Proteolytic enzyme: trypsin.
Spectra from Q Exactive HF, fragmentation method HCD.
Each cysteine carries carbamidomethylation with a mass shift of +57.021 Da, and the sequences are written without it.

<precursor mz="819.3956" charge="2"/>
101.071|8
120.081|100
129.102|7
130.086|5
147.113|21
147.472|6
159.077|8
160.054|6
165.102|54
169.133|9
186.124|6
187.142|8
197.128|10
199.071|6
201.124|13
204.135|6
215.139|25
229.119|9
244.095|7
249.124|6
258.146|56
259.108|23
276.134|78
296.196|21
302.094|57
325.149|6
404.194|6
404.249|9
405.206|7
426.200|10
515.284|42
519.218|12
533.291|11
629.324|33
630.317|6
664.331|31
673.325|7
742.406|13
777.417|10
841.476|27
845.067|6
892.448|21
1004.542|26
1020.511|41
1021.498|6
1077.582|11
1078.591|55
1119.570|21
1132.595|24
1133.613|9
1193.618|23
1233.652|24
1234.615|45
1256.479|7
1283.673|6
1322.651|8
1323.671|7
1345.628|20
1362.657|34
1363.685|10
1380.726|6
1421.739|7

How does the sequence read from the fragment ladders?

The precursor appears at m/z 819.3956 with charge 2+; its neutral mass is 1636.777 Da.

Reading from the C-terminal end, the y series starts at water plus a proton (19.018):
y1 147.113: +128.095 = K
y? 404.249: +257.136 = a mass that would fit A + W, or E + K, or R + T
y? 533.291: +129.042 = E
y? 664.331: +131.040 = M
y? 777.417: +113.086 = L/I
y? 892.448: +115.031 = D
y? 1020.511: +128.063 = Q
y? 1119.570: +99.059 = V
y? 1234.615: +115.045 = D
y? 1362.657: +128.042 = Q
Mass difference, last y ion to MH+: 275.13 = a mass that would fit F + Q, or K + M(+15.99)

b ladder as read from the N-terminus, with a proton (1.007) as the base:
b2 276.134: +275.127 = a mass that would fit F + Q, or K + M(+15.99)
b3 404.194: +128.060 = Q
b4 519.218: +115.024 = D

Combined: {275.127}QDVQDLME{257.136}K. These steps give only the mass of each gap. Any L could be I.

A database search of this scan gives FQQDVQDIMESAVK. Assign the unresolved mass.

Gap 275.127 -> FQ (275.127)
Gap 257.136 -> SAV (257.138)
Calculated mass 1636.777 Da; observed 1636.777 Da.

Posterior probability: 99%
Peak annotations: 101.071 is imm(Q) | 120.081 is imm(F) | 129.102 is y1-H2O | 130.086 is y1-NH3 | 147.113 is y1 | 159.077 is internal SA | 201.124 is internal DI-CO | 229.119 is internal DI | 244.095 is internal QD | 258.146 is internal SAV | 259.108 is b2-NH3 | 276.134 is b2 | 404.194 is b3 | 404.249 is y4 | 515.284 is y5-H2O | 519.218 is b4 | 533.291 is y5 | 664.331 is y6 | 673.325 is y12-NH3^2 | 777.417 is y7 | 892.448 is y8 | 1020.511 is y9 | 1119.570 is y10 | 1234.615 is y11 | 1345.628 is y12-NH3 | 1362.657 is y12